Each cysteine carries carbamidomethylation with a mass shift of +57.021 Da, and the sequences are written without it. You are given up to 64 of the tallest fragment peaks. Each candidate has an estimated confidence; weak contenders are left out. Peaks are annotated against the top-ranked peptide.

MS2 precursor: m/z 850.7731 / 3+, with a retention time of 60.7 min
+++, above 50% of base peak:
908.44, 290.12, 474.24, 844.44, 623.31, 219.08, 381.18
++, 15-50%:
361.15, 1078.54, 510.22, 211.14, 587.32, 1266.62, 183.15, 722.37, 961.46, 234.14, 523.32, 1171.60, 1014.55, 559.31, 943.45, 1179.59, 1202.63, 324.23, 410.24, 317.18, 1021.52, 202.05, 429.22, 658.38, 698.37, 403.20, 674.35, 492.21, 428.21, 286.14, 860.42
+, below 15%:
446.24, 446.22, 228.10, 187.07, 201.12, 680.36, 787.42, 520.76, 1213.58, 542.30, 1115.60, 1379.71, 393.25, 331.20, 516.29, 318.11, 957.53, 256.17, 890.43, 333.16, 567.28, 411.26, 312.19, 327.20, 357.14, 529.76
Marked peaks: 183.15 internal-PL-CO; 187.07 internal-GE; 201.12 internal-LS; 211.14 internal-PL; 219.08 b2; 234.14 y2; 256.17 internal-AAL; 286.14 internal-GEV; 290.12 b3; 312.19 internal-TPL; 317.18 y3-CH4SO; 324.23 internal-PLL; 333.16 a4; 361.15 b4; 381.18 y3; 403.20 internal-M(+15.99)AAL; 410.24 b5-CH4SO; 411.26 internal-PLLS; 446.22 y4-CH4SO; 446.24 a5; 474.24 b5; 492.21 y4-H2O; 510.22 y4; 523.32 b6-CH4SO; 559.31 y5-CH4SO; 587.32 b6; 623.31 y5; 658.38 y6-CH4SO; 674.35 b7; 722.37 y6; 787.42 y7-CH4SO; 844.44 y8-CH4SO; 860.42 b9; 890.43 y8-H2O; 908.44 y8; 943.45 b10-H2O; 957.53 y9-CH4SO; 961.46 b10; 1014.55 y10-CH4SO; 1021.52 y9; 1078.54 y10; 1115.60 y11-CH4SO; 1171.60 b12; 1179.59 y11; 1202.63 y12-CH4SO; 1266.62 y12; 1379.71 y13
Putative peptide: AM(+15.99)AALLSGETPLLSTGLGEVLEM(+15.99)SK - 99%
Modifications: oxidation on M2 and oxidation on M23
Calculated mass: 2549.2968 Da
Precursor mass error: +0.2 ppm
Bond coverage: 19 of 24
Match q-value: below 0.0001
Protein's organism: Aliivibrio salmonicida
Measured neutral mass: 2549.297 Da

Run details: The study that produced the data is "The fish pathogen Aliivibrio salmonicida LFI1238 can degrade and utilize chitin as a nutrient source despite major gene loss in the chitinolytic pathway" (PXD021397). Sample organism: Aliivibrio salmonicida LFI1238. The sample: strain: LFI1238; medium: minimal medium with 1% beta-chitin as sole carbon source; time: mid-exponential phase. The enzyme used for digestion was trypsin. Tandem mass spectra were obtained on Q Exactive by means of HCD fragmentation.